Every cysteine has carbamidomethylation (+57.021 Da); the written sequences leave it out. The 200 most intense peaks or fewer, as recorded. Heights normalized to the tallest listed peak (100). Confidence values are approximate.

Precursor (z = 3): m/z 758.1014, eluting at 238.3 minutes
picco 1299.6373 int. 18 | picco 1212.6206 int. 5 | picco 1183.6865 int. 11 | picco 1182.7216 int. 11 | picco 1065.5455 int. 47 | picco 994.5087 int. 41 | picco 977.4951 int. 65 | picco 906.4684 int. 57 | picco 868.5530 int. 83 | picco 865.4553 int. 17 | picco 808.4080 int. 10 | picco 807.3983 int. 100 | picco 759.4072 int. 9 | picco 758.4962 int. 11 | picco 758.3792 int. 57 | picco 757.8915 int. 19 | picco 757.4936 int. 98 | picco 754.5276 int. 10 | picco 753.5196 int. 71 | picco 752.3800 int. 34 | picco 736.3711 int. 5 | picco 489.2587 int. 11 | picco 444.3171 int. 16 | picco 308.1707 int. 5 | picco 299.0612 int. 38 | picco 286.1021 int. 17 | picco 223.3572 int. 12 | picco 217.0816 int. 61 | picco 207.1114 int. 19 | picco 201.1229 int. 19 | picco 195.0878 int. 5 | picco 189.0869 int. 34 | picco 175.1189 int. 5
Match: GHILEGQ(+0.98)AVALSNIDPVIALIK (0.85) or something else (0.15)
PTMs: deamidation on Q7; Formula: C103H174N26O31; Calculated monoisotopic mass: 2271.2838 Da; Explained intensity: 46%; Bonds covered: 10 of 21; From protein: DNA gyrase subunit A (gyrA, Q88M08); Position in protein: 378-399
Peak identities: y4 = 444.3171 | y7 = 753.5196 | y8 = 868.5530 | y11 = 1182.7216 | b2 = 195.0878 | b3 = 308.1707 | b7 = 736.3711 | b8 = 807.3983 | b9 = 906.4684 | b10 = 977.4951 | b10^2 = 489.2587 | int. LS = 201.1229 | y7 iso1 = 754.5276 | b8 iso1 = 808.4080

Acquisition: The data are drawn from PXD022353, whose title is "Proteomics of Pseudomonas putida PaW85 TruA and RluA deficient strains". Species of origin: Pseudomonas putida KT2440. Conditions of this sample: strain: PaW85 (KT2440 isogenic); material: whole cells; genotype: rluA deletion; medium: M9 glucose + casamino acids; time: mid-log phase. enzyme=trypsin. The instrument in this experiment was LTQ Orbitrap XL.